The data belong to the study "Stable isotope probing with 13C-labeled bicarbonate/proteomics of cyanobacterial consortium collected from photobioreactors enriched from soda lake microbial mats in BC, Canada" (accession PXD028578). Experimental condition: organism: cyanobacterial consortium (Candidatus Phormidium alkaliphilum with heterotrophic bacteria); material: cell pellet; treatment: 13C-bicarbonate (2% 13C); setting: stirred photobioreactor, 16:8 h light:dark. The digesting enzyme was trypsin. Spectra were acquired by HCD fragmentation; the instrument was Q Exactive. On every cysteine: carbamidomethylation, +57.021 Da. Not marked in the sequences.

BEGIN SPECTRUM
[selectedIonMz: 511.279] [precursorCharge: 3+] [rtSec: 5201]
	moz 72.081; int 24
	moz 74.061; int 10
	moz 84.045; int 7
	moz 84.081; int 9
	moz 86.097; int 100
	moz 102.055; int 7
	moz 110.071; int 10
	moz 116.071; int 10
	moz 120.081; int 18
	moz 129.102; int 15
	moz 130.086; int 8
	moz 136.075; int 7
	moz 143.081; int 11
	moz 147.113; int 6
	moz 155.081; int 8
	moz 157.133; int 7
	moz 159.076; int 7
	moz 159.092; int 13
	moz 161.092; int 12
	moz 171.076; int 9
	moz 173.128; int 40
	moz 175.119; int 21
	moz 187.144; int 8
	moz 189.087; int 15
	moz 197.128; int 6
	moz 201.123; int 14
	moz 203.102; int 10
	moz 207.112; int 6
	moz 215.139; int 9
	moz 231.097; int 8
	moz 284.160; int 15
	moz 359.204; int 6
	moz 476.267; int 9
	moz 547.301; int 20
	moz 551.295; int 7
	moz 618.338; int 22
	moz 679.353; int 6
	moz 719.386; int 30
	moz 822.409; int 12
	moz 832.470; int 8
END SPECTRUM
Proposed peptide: AIHGQLWETAIHR [60%]
Measured neutral mass: 1530.815 Da
Fragment matches: 74.061 imm. T | 84.045 imm. E-H2O | 86.097 imm. L/I | 102.055 imm. E | 110.071 imm. H | 157.133 a2 | 159.092 imm. W | 175.119 y1 | 679.353 b12 2+